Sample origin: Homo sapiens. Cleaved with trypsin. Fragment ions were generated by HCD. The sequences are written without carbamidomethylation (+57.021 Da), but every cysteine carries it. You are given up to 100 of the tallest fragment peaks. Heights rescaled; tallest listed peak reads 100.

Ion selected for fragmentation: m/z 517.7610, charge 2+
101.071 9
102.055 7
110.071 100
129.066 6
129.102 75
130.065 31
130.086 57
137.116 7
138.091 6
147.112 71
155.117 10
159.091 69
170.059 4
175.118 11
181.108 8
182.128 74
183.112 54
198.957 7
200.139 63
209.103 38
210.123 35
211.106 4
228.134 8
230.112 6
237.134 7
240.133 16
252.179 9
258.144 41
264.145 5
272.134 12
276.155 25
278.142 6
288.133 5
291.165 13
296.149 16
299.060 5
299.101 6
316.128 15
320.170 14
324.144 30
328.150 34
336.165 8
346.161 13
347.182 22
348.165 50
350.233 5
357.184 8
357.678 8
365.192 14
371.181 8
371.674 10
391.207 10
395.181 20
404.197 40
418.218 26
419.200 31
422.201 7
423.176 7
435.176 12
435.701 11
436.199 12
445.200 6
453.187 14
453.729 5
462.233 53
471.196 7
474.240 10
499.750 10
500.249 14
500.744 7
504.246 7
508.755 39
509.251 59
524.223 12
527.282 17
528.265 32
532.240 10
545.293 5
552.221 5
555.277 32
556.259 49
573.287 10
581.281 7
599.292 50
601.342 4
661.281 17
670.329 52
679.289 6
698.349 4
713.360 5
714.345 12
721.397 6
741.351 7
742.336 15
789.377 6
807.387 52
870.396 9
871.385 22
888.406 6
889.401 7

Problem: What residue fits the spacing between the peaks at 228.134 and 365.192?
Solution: Observed difference: 137.058. Matching residue: histidine (H). Residue mass: 137.059.

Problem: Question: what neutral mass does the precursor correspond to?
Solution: Take the m/z, subtract 1.00728, multiply what remains by 2, and you get 1033.507 Da.

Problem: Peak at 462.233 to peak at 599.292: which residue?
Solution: The difference is 137.059, which corresponds to histidine (H), residue mass 137.059.

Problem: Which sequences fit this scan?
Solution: QVHAHWEK, firm

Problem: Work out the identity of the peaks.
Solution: a1 101.071; E immonium 102.055; H immonium 110.071; y1-H2O 129.102; y1-NH3 130.086; y1 147.112; W immonium 159.091; internal HA-CO 181.108; a2 200.139; internal HA 209.103; b2-H2O 210.123; b2-NH3 211.106; b2 228.134; internal VH 237.134; y2-H2O 258.144; y2 276.155; b5-H2O²⁺ 278.142; internal WE-CO 288.133; internal HW-CO 296.149; internal WE 316.128; internal HW 324.144; internal HAH 346.161; b3-H2O 347.182; b3-NH3 348.165; b3 365.192; b6-H2O²⁺ 371.181; b6-NH3²⁺ 371.674; internal AHW 395.181; y6²⁺ 404.197; b4-H2O 418.218; b4-NH3 419.200; internal HWE-H2O 435.176; b7-H2O²⁺ 435.701; b7-NH3²⁺ 436.199; internal HWE 453.187; y7²⁺ 453.729; y3 462.233; p-H2O²⁺ 508.755; p-NH3²⁺ 509.251; internal AHWE 524.223; internal HAHW 532.240; a5 545.293; b5-H2O 555.277; b5-NH3 556.259; b5 573.287; y4-H2O 581.281; y4 599.292; y5 670.329; b6-H2O 741.351; b6-NH3 742.336; y6-H2O 789.377; y6 807.387; b7-H2O 870.396; b7-NH3 871.385; b7 888.406

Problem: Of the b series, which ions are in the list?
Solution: b2, b3, b5 and b7.

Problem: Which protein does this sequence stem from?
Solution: ATP-dependent DNA helicase DDX11 (DDX11, Q96FC9), residues 715 to 722; number of other genes with the same peptide: 2.